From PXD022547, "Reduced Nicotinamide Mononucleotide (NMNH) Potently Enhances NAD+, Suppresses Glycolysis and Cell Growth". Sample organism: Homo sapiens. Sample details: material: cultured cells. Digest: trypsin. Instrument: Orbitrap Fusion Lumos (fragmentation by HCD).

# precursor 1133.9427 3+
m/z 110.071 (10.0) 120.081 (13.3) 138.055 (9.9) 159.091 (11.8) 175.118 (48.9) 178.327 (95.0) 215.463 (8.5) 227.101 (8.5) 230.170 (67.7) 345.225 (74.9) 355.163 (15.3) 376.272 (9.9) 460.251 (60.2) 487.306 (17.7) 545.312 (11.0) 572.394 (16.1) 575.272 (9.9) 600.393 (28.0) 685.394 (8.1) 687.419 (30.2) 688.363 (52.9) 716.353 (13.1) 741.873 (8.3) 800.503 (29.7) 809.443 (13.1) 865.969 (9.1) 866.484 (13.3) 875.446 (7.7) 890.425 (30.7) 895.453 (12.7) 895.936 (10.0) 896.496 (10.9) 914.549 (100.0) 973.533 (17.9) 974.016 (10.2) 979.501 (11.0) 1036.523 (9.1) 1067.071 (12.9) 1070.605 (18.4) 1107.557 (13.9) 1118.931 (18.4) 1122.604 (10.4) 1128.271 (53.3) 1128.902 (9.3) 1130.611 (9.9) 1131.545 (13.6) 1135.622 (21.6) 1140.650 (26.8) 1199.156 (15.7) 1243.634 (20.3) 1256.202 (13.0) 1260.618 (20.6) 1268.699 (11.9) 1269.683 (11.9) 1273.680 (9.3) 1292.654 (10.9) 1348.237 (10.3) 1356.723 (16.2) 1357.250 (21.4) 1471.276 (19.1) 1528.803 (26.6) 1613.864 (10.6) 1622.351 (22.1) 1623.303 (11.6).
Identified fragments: W immonium 159.09; y1 175.12; PE internal 227.10; tag ion 230.17; y3 345.23; PEQ internal 355.16; y4 460.25; b2 487.31; a3 572.39; y5 575.27; b3 600.39; b4 687.42; y6 688.36; b5 800.50; y12²⁺ 809.44; y13²⁺ 865.97; y8 890.43; b6 914.55; y15²⁺ 973.53; b14²⁺ 1070.61; precursor-NH3³⁺ 1128.27; y17²⁺ 1130.61; y10 1131.55; b8 1140.65; b16²⁺ 1199.16; y19²⁺ 1243.63; y11 1260.62; b9 1268.70; b19-NH3²⁺ 1348.24; b19²⁺ 1356.72
Assignment: [+229.1629]-K[+72.0211]GISLNPEQWSQLK[+229.1629]EQISDIDDAVR (prob. 75%) / other (prob. 25%)
Observed mass: 3398.806 Da